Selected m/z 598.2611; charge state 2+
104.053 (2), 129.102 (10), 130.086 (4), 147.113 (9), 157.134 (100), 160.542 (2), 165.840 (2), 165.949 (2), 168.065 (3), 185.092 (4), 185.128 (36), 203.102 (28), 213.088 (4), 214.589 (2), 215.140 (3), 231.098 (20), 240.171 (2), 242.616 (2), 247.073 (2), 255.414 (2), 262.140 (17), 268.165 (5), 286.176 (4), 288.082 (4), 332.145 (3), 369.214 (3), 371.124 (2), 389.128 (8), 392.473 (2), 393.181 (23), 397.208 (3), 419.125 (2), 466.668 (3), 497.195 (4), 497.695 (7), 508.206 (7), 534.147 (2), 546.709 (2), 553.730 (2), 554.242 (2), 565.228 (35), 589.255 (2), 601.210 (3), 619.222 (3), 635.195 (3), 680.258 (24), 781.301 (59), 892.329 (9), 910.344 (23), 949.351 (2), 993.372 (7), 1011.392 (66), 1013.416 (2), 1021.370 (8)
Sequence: ALTETDGDMDK
Probability correct: 99%
Mods: none | Elemental formula: C47H78N12O22S | Mass error: +0.2 ppm | Intensity explained: 88% | Source protein: Elongation factor Ts (tsf, A0AAP3YFA1) | Organism: Bacillus amyloliquefaciens
Interpreted peaks:
104.053 2 imm. M
129.102 10 y1-H2O
130.086 4 y1-NH3
147.113 9 y1
157.134 100 a2
160.542 2 unassigned
165.840 2 unassigned
165.949 2 unassigned
168.065 3 unassigned
185.092 4 unassigned
185.128 36 b2
203.102 28 internal-TE-CO
213.088 4 internal-TE-H2O
214.589 2 unassigned
215.140 3 internal-LT
231.098 20 internal-TE
240.171 2 unassigned
242.616 2 unassigned
247.073 2 internal-DM
255.414 2 unassigned
262.140 17 y2
268.165 5 b3-H2O
286.176 4 b3
288.082 4 internal-DGD
332.145 3 internal-TET
369.214 3 unassigned
371.124 2 unassigned
389.128 8 internal-TDGD
392.473 2 unassigned
393.181 23 y3
397.208 3 b4-H2O
419.125 2 internal-DGDM
466.668 3 unassigned
497.195 4 y9-H2O^2
497.695 7 unassigned
508.206 7 y4
534.147 2 unassigned
546.709 2 unassigned
553.730 2 unassigned
554.242 2 unassigned
565.228 35 y5
589.255 2 prec-H2O^2
601.210 3 unassigned
619.222 3 unassigned
635.195 3 unassigned
680.258 24 y6
781.301 59 y7
892.329 9 y8-H2O
910.344 23 y8
949.351 2 unassigned
993.372 7 y9-H2O
1011.392 66 y9
1013.416 2 unassigned
1021.370 8 unassigned

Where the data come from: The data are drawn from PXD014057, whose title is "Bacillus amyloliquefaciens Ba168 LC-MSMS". The material is from Bacillus amyloliquefaciens. Recorded for this sample: strain: Ba168 (CGMCC 6462); material: culture supernatant proteins; medium: inorganic nitrogen medium (glucose, ammonium sulfate); time: 72 h; extract: ammonium sulfate precipitate, tryptic digest. enzyme=trypsin. Recorded on Q Exactive.